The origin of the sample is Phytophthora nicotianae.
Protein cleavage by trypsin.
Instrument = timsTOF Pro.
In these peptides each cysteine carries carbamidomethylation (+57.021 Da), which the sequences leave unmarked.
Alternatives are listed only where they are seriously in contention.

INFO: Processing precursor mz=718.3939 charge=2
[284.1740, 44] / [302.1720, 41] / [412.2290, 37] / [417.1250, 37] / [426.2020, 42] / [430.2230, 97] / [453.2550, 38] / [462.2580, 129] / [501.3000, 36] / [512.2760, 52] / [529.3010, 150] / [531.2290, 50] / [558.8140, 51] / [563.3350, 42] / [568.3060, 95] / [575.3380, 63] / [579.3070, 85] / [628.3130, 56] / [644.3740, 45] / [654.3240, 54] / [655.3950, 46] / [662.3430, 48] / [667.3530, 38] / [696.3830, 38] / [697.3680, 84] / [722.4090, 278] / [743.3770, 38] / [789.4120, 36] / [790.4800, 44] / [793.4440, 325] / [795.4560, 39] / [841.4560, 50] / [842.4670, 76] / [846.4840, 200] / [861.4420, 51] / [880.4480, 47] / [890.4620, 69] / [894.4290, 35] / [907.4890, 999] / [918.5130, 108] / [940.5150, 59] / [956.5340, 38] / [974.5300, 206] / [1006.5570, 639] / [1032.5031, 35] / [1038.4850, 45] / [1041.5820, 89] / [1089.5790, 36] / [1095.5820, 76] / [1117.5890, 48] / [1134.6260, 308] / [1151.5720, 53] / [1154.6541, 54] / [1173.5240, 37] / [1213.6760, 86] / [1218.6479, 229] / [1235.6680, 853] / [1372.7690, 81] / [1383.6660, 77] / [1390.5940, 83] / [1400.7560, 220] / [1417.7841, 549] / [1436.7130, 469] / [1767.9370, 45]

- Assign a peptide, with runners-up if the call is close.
  SLTQVNAFLSEVK
P(correct): 0.99

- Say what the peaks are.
  b3 = 302.1720 | b4 = 430.2230 | y4 = 462.2580 | a5 = 501.3000 | b5-17 = 512.2760 | b5 = 529.3010 | y10-18^2+ = 558.8140 | y5 = 575.3380 | y6 = 722.4090 | y7 = 793.4440 | b8 = 861.4420 | y8-17 = 890.4620 | y8 = 907.4890 | b9-18 = 956.5340 | b9 = 974.5300 | y9 = 1006.5570 | y10-17 = 1117.5890 | y10 = 1134.6260 | y11-17 = 1218.6479 | y11 = 1235.6680

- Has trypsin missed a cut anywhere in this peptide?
  No.

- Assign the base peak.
  The annotation at m/z 907.4890 is y8, which stands for the last 8 residues (NAFLSEVK), charge 1+.

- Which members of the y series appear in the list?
  y4, y5, y6, y7, y8, y9, y10 and y11.

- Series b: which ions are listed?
  b3, b4, b5, b8 and b9.